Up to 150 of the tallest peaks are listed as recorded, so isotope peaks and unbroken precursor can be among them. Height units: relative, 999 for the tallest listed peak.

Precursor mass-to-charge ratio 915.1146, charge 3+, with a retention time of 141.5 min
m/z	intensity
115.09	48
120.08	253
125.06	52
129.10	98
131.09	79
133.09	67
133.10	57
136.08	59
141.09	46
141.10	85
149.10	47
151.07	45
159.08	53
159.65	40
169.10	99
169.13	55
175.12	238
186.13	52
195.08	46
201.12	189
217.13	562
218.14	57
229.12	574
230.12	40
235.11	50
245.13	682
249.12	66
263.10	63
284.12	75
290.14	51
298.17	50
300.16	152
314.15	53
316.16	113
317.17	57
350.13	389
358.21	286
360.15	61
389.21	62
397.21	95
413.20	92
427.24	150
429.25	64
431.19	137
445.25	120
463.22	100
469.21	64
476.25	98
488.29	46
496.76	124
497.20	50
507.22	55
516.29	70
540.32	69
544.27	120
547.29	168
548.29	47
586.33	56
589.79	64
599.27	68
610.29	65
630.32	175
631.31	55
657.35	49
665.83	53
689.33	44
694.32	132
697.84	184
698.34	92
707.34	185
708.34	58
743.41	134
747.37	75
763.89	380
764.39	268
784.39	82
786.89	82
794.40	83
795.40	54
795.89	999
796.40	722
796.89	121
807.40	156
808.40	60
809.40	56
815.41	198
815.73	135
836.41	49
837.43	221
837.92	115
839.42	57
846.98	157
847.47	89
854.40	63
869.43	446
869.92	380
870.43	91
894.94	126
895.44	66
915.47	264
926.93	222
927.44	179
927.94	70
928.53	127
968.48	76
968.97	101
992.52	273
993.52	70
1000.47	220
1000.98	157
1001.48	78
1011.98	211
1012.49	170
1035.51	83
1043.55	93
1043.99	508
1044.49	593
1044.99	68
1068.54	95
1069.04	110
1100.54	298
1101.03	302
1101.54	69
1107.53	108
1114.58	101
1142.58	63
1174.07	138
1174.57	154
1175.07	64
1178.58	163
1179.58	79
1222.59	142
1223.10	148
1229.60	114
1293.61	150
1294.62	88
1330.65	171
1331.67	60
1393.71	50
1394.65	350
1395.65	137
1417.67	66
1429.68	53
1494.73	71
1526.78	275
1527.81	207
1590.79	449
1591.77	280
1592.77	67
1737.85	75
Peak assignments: 175.12 y1 +R, 290.14 y2 +D, 389.21 y3 +V, 476.25 y4 +S, 547.29 y5 +A, 694.32 y6 +M(ox), 807.40 y7 +I, 992.52 y9 +GK, 496.76 y9^2, 1107.53 y10 +D, 1178.58 y11 +A, 589.79 y11^2, 1293.61 y12 +D, 1394.65 y13 +T, 697.84 y13^2, 747.37 y14^2 +V, 1590.79 y15 +P, 795.89 y15^2, 1737.85 y16 +F, 869.43 y16^2, 926.93 y17^2 +D, 1000.47 y18^2 +F, 1043.99 y19^2 +S, 1100.54 y20^2 +L, 1174.07 y21^2 +F, 1222.59 y22^2 +P, 229.12 b2 +ID, 300.16 b3 +A, 397.21 b4 +P, 544.27 b5 +F, 657.35 b6 +L, 968.97 b18^2, 630.32 y6-CH4SO, 743.41 y7-CH4SO, 1043.55 y10-CH4SO, 1114.58 y11-CH4SO, 1330.65 y13-CH4SO, 665.83 y13-CH4SO^2, 1526.78 y15-CH4SO, 763.89 y15-CH4SO^2, 786.89 y15-H2O^2, 837.43 y16-CH4SO^2, 894.94 y17-CH4SO^2, 968.48 y18-CH4SO^2, 1331.67 b12-H2O, 201.12 a2, 141.10 AP-CO internal, 169.10 AP internal, 186.13 GK internal, 217.13 PF-CO internal, 235.11 SF internal, 245.13 PF internal, 263.10 FD internal, 284.12 DAP internal, 298.17 PVT internal, 316.16 APF internal, 350.13 SFD internal, 358.21 PFL internal, 360.15 DFP internal, 413.20 PVTD internal, 429.25 APFL internal, 431.19 DAPF internal, 445.25 PFLS internal, 463.22 LSFD internal, 599.27 PVTDAD internal, 707.34 PFLSFD internal, 120.08 imm. F, 218.14 PF-CO internal isotope, 230.12 b2 isotope, 548.29 y5 isotope, 698.34 y13^2 isotope, 708.34 PFLSFD internal isotope, 764.39 y15-CH4SO^2 isotope, 796.40 y15^2 isotope, 796.89 y15^2 2nd isotope, 808.40 y7 isotope, 895.44 y17-CH4SO^2 isotope, 993.52 y9 isotope, 1000.98 y18^2 isotope, 1001.48 y18^2 2nd isotope, 1044.49 y19^2 isotope, 1044.99 y19^2 2nd isotope, 1101.03 y20^2 isotope, 1101.54 y20^2 2nd isotope, 1174.57 y21^2 isotope, 1175.07 y21^2 2nd isotope, 1179.58 y11 isotope, 1223.10 y22^2 isotope, 1294.62 y12 isotope, 1395.65 y13 isotope
Suggested sequence: IDAPFLSFDFPVTDADGKIM(ox)ASVDR
Assignment confidence: 99%
Modified residues: oxidation on M20
Theoretical neutral mass: 2742.3211 Da
Bonds covered: 22 of 24
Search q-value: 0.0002
From protein: Altered inheritance rate of mitochondria protein 25 (AIM25, P47140)
Species: Saccharomyces cerevisiae
Precursor neutral mass: 2742.322 Da
Stretches of unproven order: I1-D2, G17-K18

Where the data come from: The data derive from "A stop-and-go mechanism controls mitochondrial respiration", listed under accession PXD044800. Species: Saccharomyces cerevisiae. Sample conditions: material: mitochondria. Peptides were produced with trypsin as the protease. Mass spectrometer used: Orbitrap Exploris 480.